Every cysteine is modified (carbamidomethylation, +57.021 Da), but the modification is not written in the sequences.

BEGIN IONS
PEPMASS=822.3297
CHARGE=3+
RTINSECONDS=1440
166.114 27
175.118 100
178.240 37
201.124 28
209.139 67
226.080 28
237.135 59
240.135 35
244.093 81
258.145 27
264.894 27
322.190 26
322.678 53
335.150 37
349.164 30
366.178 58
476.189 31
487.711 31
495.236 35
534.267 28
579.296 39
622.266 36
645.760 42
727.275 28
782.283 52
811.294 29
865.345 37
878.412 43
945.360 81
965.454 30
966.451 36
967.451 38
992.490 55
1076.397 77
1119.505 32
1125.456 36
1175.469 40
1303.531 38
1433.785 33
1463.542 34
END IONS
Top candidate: DLHQNCPHCQVMYCSAECR, probability 99%
Formula: C97H149N33O33S5
Monoisotopic mass: 2463.9599 Da
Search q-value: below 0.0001
Protein's organism: Mus musculus
Observed mass: 2463.967 Da
Residues the ladder does not order: D1-H3, Q4-P7, S15-E17
Annotated peaks:
175.12: y1
335.15: y2
622.27: y5
782.28: y6
945.36: y7
1076.40: y8
1175.47: y9
1303.53: y10
1463.54: y11
366.18: b3
865.35: b7
645.76: b10^2
201.12: a2

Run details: The origin of the sample is Mus musculus. Experimental condition: strain: C57; material: sensorimotor cortex homogenate; treatment: alpha-synuclein preformed fibrils; time: 3 months post-injection; extract: phosphopeptide enrichment (PolyMAC). Enzymatic digestion was performed using trypsin. Instrument = Orbitrap Fusion Lumos; fragmentation = HCD.